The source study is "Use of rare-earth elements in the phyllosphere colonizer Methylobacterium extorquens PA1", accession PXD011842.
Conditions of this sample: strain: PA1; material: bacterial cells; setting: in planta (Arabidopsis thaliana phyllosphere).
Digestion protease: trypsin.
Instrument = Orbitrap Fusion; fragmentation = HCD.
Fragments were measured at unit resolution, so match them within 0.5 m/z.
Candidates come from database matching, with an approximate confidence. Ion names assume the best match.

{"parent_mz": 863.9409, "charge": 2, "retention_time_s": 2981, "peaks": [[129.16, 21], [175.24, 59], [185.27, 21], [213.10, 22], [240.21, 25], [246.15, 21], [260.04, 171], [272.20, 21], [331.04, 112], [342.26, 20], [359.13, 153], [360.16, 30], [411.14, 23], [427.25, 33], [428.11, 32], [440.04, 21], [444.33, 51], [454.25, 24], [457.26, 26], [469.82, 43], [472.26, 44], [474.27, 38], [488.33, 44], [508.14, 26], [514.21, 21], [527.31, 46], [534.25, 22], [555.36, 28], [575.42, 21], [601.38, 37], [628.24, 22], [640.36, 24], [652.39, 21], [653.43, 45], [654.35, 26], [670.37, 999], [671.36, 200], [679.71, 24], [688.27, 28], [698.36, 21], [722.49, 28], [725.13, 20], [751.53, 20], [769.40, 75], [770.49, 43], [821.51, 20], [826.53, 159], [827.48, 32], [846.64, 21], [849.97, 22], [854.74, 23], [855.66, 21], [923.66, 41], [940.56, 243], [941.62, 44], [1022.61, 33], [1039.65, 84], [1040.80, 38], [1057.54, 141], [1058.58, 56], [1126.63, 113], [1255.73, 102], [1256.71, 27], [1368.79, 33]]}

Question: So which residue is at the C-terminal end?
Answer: Arginine, symbol R.

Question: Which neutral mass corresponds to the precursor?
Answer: Subtract 1.00728 from the m/z and multiply the result by 2: 1725.867 Da.

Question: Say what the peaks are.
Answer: 175.24 -> y1; 246.15 -> y2; 474.27 -> y4; 670.37 -> y6; 826.53 -> y8; 940.56 -> y9; 1039.65 -> y10; 1126.63 -> y11; 1255.73 -> y12; 1368.79 -> y13; 260.04 -> b3; 359.13 -> b4; 472.26 -> b5; 601.38 -> b6; 688.27 -> b7; 1057.54 -> b11; 457.26 -> y4-NH3; 555.36 -> y5-H2O; 652.39 -> y6-H2O; 653.43 -> y6-NH3; 751.53 -> y7-H2O; 1022.61 -> y10-NH3; 454.25 -> b5-H2O; 331.04 -> a4; 444.33 -> a5; 671.36 -> y6 iso1; 827.48 -> y8 iso1; 941.62 -> y9 iso1; 1040.80 -> y10 iso1; 1058.58 -> b11 iso1; 1256.71 -> y12 iso1

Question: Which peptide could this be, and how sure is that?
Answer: SGDVIESVNGVPVNNAR (0.99)